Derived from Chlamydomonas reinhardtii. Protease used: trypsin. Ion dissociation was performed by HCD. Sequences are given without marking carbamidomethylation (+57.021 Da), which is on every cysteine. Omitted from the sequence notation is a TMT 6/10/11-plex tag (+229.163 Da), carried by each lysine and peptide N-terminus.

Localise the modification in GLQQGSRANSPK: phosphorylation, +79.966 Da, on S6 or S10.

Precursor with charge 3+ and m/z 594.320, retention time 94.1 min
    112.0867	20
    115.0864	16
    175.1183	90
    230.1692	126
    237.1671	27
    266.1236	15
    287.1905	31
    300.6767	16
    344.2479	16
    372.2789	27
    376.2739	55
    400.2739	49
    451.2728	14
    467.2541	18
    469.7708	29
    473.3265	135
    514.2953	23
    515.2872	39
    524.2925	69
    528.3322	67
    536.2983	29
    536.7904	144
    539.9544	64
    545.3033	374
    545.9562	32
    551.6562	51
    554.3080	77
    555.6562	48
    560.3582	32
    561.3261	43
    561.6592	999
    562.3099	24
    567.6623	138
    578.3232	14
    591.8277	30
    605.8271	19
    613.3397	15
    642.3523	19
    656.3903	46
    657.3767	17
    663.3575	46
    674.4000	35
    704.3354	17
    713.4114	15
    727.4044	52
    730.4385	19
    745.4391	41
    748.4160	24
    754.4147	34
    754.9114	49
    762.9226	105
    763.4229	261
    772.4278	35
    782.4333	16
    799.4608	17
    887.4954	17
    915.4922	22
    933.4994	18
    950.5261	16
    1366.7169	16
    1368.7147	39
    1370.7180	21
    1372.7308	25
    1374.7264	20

Checked against y3 at 560.3582, y4 at 674.4000 and y5 at 745.4391: S6 fits, no fit for S10. The modification is located at S6, i.e. GLQQGS(+79.97)RANSPK.

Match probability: 99%
What each peak is: 376.2739 y1; 473.3265 y2; 237.1671 y2++; 560.3582 y3; 674.4000 y4; 745.4391 y5; 451.2728 y6++; 287.1905 b1; 400.2739 b2; 528.3322 b3; 656.3903 b4; 713.4114 b5; 657.3767 y4-NH3; 514.2953 y8-H3PO4++; 578.3232 y9-H3PO4++; 642.3523 y10-H3PO4++; 782.4333 b6-H3PO4; 469.7708 b7-H3PO4++; 562.3099 b9-H3PO4++; 605.8271 b10-H3PO4++; 372.2789 a2; 561.6592 parent-H3PO4+++; 112.0867 immonium R-NH3; 230.1692 cleaved tag